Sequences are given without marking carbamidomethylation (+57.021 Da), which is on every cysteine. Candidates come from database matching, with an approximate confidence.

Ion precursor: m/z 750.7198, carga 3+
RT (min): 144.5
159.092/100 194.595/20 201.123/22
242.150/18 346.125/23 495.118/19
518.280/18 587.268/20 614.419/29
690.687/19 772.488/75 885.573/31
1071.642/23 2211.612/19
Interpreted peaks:
y5	614.419
y7	772.488
y8	885.573
y9	1071.642
b3	346.125
internal LS	201.123
internal LQ	242.150
imm. W	159.092
Best match: TEDIAEEDLYWLSALLQLK (90%)
Modifications: none; Formula: C103H160N22O34; Precursor mass error: -4.1 ppm; Backbone bonds with an ion: 5 of 18; Protein match: Germinal-center associated nuclear protein (Mcm3ap, G3H8X9); Species: Cricetulus griseus; Precursor neutral mass: 2249.138 Da; Residues the ladder does not order: T1-D3, I4-Y10, S13-A14, L15-K19

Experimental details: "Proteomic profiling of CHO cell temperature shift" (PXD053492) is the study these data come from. Source species: Cricetulus griseus. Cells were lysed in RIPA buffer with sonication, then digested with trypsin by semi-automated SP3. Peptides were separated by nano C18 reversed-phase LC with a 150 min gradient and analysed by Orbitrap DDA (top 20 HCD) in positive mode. Sample details: strain: CHO-K1 (monoclonal antibody producing); material: cells; medium: SFM-II; treatment: temperature shift to 31 °C. The proteins were cleaved with trypsin. The measurements used Orbitrap Eclipse as the mass spectrometer and HCD for fragmentation.